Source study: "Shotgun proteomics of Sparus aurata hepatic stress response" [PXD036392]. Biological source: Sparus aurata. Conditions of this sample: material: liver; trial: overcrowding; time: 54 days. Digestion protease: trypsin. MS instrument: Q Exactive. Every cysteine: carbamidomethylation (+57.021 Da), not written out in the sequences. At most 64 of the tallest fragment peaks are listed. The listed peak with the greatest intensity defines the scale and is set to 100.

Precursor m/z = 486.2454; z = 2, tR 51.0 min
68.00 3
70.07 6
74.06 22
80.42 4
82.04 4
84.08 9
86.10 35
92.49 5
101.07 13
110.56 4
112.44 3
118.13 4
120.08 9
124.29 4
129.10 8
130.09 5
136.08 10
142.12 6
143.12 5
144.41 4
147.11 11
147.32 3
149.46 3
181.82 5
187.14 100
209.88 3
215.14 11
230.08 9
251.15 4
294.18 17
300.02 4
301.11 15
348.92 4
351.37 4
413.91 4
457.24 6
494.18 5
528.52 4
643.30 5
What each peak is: 147.11 is y1+ +K | 294.18 is y2+ +F | 457.24 is y3+ +Y | 643.30 is y5+ +DA | 215.14 is b2+ +TL | 129.10 is y1-H2O+ | 130.09 is y1-NH3+ | 74.06 is a1+ | 187.14 is a2+ | 230.08 is int(ND) | 301.11 is int(NDA) | 84.08 is Imm-K-NH3 | 86.10 is Imm-L/I | 120.08 is Imm-F | 136.08 is Imm-Y
Proposed peptides:
1. TLNDAYFK - almost certain
Elemental formula: C45H66N10O14
Monoisotopic mass: 970.4760 Da
Error: +0.3 ppm
Bonds covered: 5 of 7